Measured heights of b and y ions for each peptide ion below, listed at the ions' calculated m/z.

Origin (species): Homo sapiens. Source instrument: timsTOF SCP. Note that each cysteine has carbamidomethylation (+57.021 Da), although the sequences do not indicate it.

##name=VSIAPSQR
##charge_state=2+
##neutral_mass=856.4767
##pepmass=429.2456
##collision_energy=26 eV
300.192 427 b(3)
303.178 112 y(2)
371.229 466 b(4)
390.210 418 y(3)
487.262 681 y(4)
558.299 1000 y(5)
671.383 517 y(6)
758.416 414 y(7)

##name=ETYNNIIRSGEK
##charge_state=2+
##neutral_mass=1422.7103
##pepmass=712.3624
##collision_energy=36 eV
231.098 904 b(2)
394.161 722 b(3)
420.209 939 y(4)
508.204 626 b(4)
576.310 669 y(5)
622.247 800 b(5)
689.394 931 y(6)
735.331 452 b(6)
802.478 287 y(7)
848.415 522 b(7)
916.521 1000 y(8)
1004.516 252 b(8)
1030.564 644 y(9)

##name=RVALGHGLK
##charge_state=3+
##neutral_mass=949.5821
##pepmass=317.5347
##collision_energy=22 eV
256.153 1000 y(5)^2
317.218 732 y(3)
317.693 667 b(6)^2
327.214 739 b(3)
346.204 569 b(7)^2
440.298 621 b(4)
454.277 562 y(4)
497.319 726 b(5)
511.299 418 y(5)
691.400 379 b(7)
695.420 686 y(7)
794.488 582 y(8)

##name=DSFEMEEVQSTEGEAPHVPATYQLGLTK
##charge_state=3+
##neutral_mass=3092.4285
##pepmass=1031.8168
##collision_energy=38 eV
248.160 340 y(2)
350.135 485 b(3)
418.266 281 y(4)
479.177 1000 b(4)
531.350 298 y(5)
610.218 481 b(5)
664.372 192 y(12)^2
712.898 553 y(13)^2
739.260 387 b(6)
748.417 162 y(14)^2
841.449 545 y(16)^2
868.303 285 b(7)
905.970 357 y(17)^2
952.386 383 b(17)^2
956.494 353 y(18)^2
967.371 366 b(8)
1000.010 383 y(19)^2
1001.920 383 b(18)^2
1064.039 660 y(20)^2
1091.609 153 y(10)
1095.430 362 b(9)
1113.574 387 y(21)^2
1178.095 455 y(22)^2
1182.462 340 b(10)
1242.616 566 y(23)^2
1308.136 226 y(24)^2
1372.658 400 y(25)^2

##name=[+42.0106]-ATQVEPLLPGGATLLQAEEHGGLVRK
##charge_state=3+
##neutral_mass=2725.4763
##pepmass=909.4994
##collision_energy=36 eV
215.103 783 b(2)
343.161 645 b(3)
442.230 835 b(4)
571.272 881 b(5)
668.325 59 b(6)
781.409 487 b(7)
868.476 566 y(17)^2
894.493 132 b(8)
895.511 447 y(8)
917.003 1000 y(18)^2
1078.613 487 y(21)^2
1143.134 671 y(22)^2
1192.668 553 y(23)^2
1550.865 796 y(14)

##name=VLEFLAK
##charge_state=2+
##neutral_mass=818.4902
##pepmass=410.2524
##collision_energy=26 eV
213.160 382 b(2)
218.150 286 y(2)
331.234 714 y(3)
342.202 420 b(3)
478.302 866 y(4)
489.271 508 b(4)
607.345 761 y(5)
720.429 1000 y(6)

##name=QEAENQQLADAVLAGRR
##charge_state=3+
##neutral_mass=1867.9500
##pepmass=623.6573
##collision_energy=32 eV
258.108 509 b(2)
286.685 805 y(5)^2
329.146 635 b(3)
331.220 868 y(2)
371.738 667 y(7)^2
459.279 390 y(4)
464.770 692 y(9)^2
521.312 472 y(10)^2
572.231 182 b(5)
572.363 384 y(5)
585.341 830 y(11)^2
649.370 340 y(12)^2
706.392 623 y(13)^2
742.468 302 y(7)
770.913 478 y(14)^2
806.432 1000 y(15)^2
857.495 434 y(8)
870.953 673 y(16)^2

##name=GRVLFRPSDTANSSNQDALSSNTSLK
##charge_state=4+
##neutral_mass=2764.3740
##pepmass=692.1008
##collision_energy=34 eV
347.229 233 y(3)
425.237 228 y(8)^2
448.277 181 y(4)
514.785 267 b(9)^2
562.320 294 y(5)
565.309 351 b(10)^2
582.299 277 y(11)^2
600.828 1000 b(11)^2
639.320 260 y(12)^2
649.352 245 y(6)
657.849 444 b(12)^2
701.365 230 b(13)^2
736.384 483 y(7)
744.881 306 b(14)^2
783.374 169 y(15)^2
801.903 500 b(15)^2
849.468 83 y(8)
865.932 267 b(16)^2
920.505 152 y(9)
923.446 314 b(17)^2
958.964 113 b(18)^2
1035.532 240 y(10)
1163.590 152 y(11)

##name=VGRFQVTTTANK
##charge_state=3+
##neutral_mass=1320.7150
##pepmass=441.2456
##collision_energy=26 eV
261.156 529 y(2)
267.648 393 y(5)^2
294.666 507 b(5)^2
313.198 283 b(3)
332.193 283 y(3)
433.241 632 y(4)
460.267 427 b(4)
505.269 323 y(9)^2
534.288 743 y(5)
583.320 379 y(10)^2
588.312 360 b(11)^2
588.325 1000 b(5)
611.831 371 y(11)^2
635.336 493 y(6)
687.394 320 b(6)
734.404 140 y(7)
788.441 232 b(7)
862.463 364 y(8)

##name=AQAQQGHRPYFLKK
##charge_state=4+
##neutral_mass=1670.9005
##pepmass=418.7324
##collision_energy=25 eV
275.208 805 y(2)
388.292 602 y(3)
535.360 444 y(4)
573.333 790 y(9)^2
584.279 774 b(6)
637.362 1000 y(10)^2
698.424 579 y(5)
701.391 594 y(11)^2
795.476 609 y(6)
951.577 323 y(7)

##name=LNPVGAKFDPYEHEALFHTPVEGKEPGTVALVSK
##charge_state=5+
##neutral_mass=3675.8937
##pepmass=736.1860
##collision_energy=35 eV
228.134 267 b(2)
234.145 172 y(2)
308.705 267 y(6)^2
325.187 229 b(3)
333.213 362 y(3)
424.255 243 b(4)
436.266 276 y(9)^2
446.297 472 y(4)
481.277 273 b(5)
517.334 430 y(5)
552.314 326 b(6)
564.835 208 y(11)^2
593.346 220 y(12)^2
616.403 252 y(6)
657.867 258 y(13)^2
707.401 205 y(14)^2
717.451 231 y(7)
755.927 1000 y(15)^2
774.472 404 y(8)
806.451 321 y(16)^2
834.904 312 b(15)^2
871.525 368 y(9)
874.981 267 y(17)^2
891.446 347 b(16)^2
942.504 294 b(9)
948.515 314 y(18)^2
964.981 202 b(17)^2
1000.567 270 y(10)
1033.510 231 b(18)^2
1040.575 303 y(20)^2
1084.034 223 b(19)^2
1275.127 234 b(23)^2